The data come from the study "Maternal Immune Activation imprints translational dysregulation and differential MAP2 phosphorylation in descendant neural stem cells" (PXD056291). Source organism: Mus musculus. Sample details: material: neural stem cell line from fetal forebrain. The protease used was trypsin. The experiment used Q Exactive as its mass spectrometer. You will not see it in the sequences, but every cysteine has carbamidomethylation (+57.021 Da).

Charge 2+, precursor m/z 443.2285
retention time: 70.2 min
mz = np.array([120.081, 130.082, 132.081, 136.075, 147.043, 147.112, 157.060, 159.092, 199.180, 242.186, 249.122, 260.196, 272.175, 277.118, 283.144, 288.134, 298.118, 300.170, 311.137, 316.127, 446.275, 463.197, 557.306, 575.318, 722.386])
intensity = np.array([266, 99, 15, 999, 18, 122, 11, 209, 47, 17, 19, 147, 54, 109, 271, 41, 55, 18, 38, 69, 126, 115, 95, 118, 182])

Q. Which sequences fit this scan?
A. YFM(+15.99)APLK
Estimated confidence: 0.95

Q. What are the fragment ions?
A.
imm. F	120.081
imm. Y	136.075
y1	147.112
y2-H2O	242.186
y2	260.196
a2	283.144
b2	311.137
internal FM(+15.99)AP	463.197
y5	575.318
y6	722.386

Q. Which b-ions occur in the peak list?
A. b2.

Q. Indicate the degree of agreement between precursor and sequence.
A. Taking 443.2306 as the calculated m/z, the error equals -4.7 ppm.

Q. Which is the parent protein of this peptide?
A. Guanine nucleotide exchange factor VAV3 (Vav3, Q9R0C8), residues 217 to 223.